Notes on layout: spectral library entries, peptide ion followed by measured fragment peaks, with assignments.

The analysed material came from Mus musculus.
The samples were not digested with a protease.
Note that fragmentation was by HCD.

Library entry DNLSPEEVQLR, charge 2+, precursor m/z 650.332
104.054[5%];104.108[13%];116.071[5%];120.081[16%];129.103[9%];
130.050[18%];132.102[5%];136.076[5%];145.061[22%];147.077[12%];
155.082[6%];162.022[14%];175.119[6%] y(1);177.033[15%];179.049[51%];
184.074[82%];184.170[10%];185.056[5%];187.145[11%];190.054[8%];
199.072[6%];201.124[7%];202.083[6%] a(2);203.111[7%];212.067[5%] b(2)-H2O;
213.051[5%] b(2)-NH3;213.124[8%];215.139[11%];220.137[4%];230.078[63%] b(2);
233.060[14%];235.108[100%];241.082[13%];257.186[18%];258.110[5%];
261.127[40%];263.103[64%];274.104[6%];278.117[6%];285.116[11%];
302.143[14%];306.076[5%];308.092[53%];310.087[4%];315.167[6%] a(3);
334.177[5%];343.162[18%] b(3);376.187[5%];385.173[5%];394.198[4%];
399.203[5%];407.230[7%];413.167[7%] b(4)-NH3;416.262[4%] y(3);430.194[7%] b(4);
435.738[17%] y(7)^2;496.256[9%];515.331[6%] y(4);614.311[7%];632.322[11%];
644.374[7%] y(5);870.470[59%] y(7);942.502[16%];957.502[23%] y(8)
Chance of being right: 0.99

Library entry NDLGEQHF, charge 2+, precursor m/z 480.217
110.072[12%] H immonium;120.081[4%] F immonium;129.103[2%];130.050[11%];131.045[2%];
136.062[4%];137.096[3%];139.112[11%];143.045[2%];145.061[7%];
149.038[7%];156.077[2%];157.061[2%];160.006[2%];162.022[3%];
166.086[2%] y(1);167.045[3%];177.033[100%];178.017[3%];179.049[5%];
184.072[11%];185.056[7%];195.044[5%];199.072[2%];201.124[5%];
202.082[14%] a(2);212.067[3%] b(2)-H2O;213.051[4%] b(2)-NH3;221.104[2%];230.077[28%] b(2);
231.044[5%];239.103[3%];249.098[5%];281.114[3%];284.124[3%];
285.135[3%] y(2)-H2O;288.065[13%];289.049[2%];297.127[2%];298.140[2%];
303.146[21%] y(2);306.076[21%];308.091[3%];308.124[2%];309.108[2%];
315.138[4%];325.151[2%] b(3)-H2O;326.135[3%] b(3)-NH3;327.192[2%];343.162[7%] b(3);
413.194[3%] y(3)-H2O;414.178[5%] y(3)-NH3;424.194[4%];428.186[2%];431.204[3%] y(3);
452.189[5%] int. GEQH;537.279[2%];542.236[2%] y(4)-H2O;560.247[2%] y(4);565.274[2%];
599.258[2%] y(5)-H2O;617.269[19%] y(5);730.353[7%] y(6);855.364[2%]
Chance of being right: 0.99

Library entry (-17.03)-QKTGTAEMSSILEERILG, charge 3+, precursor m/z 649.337
104.054[12%] M immonium;104.108[7%];109.065[6%];109.102[6%];110.072[7%];
120.081[15%];121.102[5%];123.081[9%];123.117[7%];126.022[6%];
129.103[22%];130.050[6%];133.086[7%];136.062[7%];136.076[12%];
141.103[5%];145.061[6%];155.118[6%];157.061[6%];157.098[6%];
162.022[8%];165.128[6%];173.129[10%] int. SI-CO;177.033[6%];179.049[24%];
184.074[100%];184.170[12%];189.124[22%] y(2);199.181[6%];201.124[6%] int. SI;
215.140[7%] int. LE-CO;222.197[5%];233.060[6%];240.135[12%] b(2);243.134[8%] int. LE;
278.187[8%];293.187[7%];308.092[24%];323.222[6%];415.195[8%] int. EER;
458.310[12%] y(4);473.291[10%];528.279[14%] int. LEER;587.352[35%] y(5);641.363[13%];
681.322[7%] b(7)-H2O;698.385[7%] y(6)-H2O;699.332[26%] b(7);716.395[68%] y(6);754.447[5%];
822.900[32%] b(15)^2;829.480[70%] y(7);830.373[13%] b(8);865.445[13%];879.442[9%] b(16)^2;
899.394[5%] b(9)-H2O;917.406[5%] b(9);942.564[7%] y(8);968.417[6%];986.427[16%] b(10)-H2O;
1004.438[11%] b(10);1099.512[7%] b(11)-H2O;1111.683[5%];1117.522[6%] b(11)
Chance of being right: 0.99